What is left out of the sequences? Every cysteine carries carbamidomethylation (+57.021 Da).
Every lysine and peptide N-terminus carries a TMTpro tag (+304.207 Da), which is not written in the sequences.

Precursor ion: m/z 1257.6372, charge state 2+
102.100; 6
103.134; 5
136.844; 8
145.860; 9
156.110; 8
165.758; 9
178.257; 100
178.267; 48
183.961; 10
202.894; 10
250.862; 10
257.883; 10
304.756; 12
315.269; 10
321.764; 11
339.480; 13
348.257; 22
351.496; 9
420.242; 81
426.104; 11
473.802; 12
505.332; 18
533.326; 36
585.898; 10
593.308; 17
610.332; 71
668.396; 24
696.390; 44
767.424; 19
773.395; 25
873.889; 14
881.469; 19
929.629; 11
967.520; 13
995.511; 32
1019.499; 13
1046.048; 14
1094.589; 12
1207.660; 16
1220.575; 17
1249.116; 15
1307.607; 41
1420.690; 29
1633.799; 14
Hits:
* DLYANNVLSGGTTMYPGIAD(-h2o)R (75%)
* anything else (25%)
Precursor neutral mass: 2513.260 Da
Matched peaks: 610.332 y6, 773.395 y7 +Y, 1220.575 y12, 1307.607 y13 +S, 1420.690 y14 +L, 1633.799 y16 +NV, 420.242 b1 +D, 533.326 b2 +L, 696.390 b3 +Y, 767.424 b4 +A, 881.469 b5 +N, 995.511 b6 +N, 1094.589 b7 +V, 1207.660 b8 +L, 593.308 y6-NH3, 505.332 a2, 668.396 a3, 967.520 a6, 1249.116 p-NH3^2+

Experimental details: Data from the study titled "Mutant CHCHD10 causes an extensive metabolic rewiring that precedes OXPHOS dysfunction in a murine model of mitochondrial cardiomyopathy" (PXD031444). Species of origin: Mus musculus. Sample conditions: material: heart. Proteins were subjected to digestion with trypsin. The peptide ions were fragmented by HCD; the mass spectrometer was Orbitrap Fusion Lumos.